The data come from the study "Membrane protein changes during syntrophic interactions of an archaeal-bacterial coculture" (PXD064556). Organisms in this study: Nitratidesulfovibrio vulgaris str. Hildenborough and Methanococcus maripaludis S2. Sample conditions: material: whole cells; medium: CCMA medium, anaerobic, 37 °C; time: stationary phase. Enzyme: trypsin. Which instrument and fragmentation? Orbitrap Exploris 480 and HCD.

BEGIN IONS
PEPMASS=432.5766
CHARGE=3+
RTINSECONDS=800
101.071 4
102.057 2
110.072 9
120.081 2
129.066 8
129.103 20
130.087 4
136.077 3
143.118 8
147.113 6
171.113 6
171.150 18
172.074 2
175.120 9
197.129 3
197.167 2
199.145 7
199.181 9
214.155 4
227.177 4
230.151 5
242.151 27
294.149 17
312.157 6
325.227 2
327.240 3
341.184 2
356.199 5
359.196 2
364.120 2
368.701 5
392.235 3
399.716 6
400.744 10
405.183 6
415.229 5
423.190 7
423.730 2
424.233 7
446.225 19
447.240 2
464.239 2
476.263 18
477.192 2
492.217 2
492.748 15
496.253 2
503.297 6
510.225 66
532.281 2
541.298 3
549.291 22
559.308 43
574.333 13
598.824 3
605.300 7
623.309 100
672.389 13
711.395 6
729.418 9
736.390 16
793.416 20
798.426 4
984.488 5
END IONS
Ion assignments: 175.120 y1 +R | 503.297 y4 +SLQ | 574.333 y5 +A | 711.395 y6 +H | 356.199 y6++ | 798.426 y7 +S | 399.716 y7++ | 464.239 y8++ +E | 984.488 y9 +G | 492.748 y9++ | 549.291 y10++ +L | 598.824 y11++ +V | 199.145 b2 +VV | 793.416 b8 | 171.150 a2 | 101.071 immonium Q | 102.057 immonium E | 110.072 immonium H
Leading candidate: VVLGESHASLQR (secure, 99%)
Modified residues: none
Calculated mass: 1294.6993 Da
Mass error: +6.6 ppm
Explained intensity: 24%
Cleavages seen: 9 of 11
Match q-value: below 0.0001
Species: Nitratidesulfovibrio vulgaris
Measured neutral mass: 1294.708 Da
Order not shown by the fragments: S9-Q11
Looks chimeric with: AGILSEM(+15.99)K (2+, m/z 432.73): 129.066 b2 | 147.113 y1 | 242.151 b3 | 294.149 y2 | 423.190 y3 | 510.225 y4 | 623.309 y5 | 736.390 y6